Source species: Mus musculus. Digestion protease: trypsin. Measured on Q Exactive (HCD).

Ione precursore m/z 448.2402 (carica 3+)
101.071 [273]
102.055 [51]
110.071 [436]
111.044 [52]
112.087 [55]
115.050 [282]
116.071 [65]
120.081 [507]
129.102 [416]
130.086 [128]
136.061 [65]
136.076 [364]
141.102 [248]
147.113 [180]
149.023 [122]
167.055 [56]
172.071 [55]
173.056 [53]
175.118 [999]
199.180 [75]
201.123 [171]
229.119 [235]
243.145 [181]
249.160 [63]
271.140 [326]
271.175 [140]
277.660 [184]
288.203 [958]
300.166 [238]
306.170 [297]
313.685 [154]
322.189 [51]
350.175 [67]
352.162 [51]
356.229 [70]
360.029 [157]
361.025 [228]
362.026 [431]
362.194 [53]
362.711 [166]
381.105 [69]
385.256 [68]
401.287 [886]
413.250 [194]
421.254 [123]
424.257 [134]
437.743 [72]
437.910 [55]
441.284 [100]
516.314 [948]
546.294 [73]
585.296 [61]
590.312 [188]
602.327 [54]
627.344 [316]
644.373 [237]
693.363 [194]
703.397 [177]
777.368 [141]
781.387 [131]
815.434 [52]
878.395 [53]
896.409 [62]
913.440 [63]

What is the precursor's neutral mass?
Using (m/z − 1.00728) × 3, the mass is 1341.699 Da.

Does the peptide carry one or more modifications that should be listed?
Yes: a diglycine remnant of ubiquitin on K2.

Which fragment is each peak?
175.118	y1 +R
288.203	y2 +I
401.287	y3 +L
516.314	y4 +D
644.373	y5 +Q
815.434	y7 +GN
300.166	b2 +GK(gg)
413.250	b3 +L
585.296	b5 +DG
350.175	b6^2+ +N
271.175	y2-NH3
627.344	y5-NH3
313.685	y5-H2O^2+
913.440	y8-NH3
385.256	a3
172.071	int(GN)
173.056	int(DG)
201.123	int(LD-CO)
229.119	int(LD)
356.229	int(K(gg)L)
101.071	immonium Q
112.087	immonium R-NH3

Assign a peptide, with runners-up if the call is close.
GK(gg)LDGNQDLIR, probability 99%

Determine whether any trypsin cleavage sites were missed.
No missed sites.

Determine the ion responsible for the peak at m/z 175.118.
What appears at m/z 175.118 is y1, namely the last residue (R), charge 1+.

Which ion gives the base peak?
That peak, m/z 175.118, is y1: the last residue (R), charge 1+.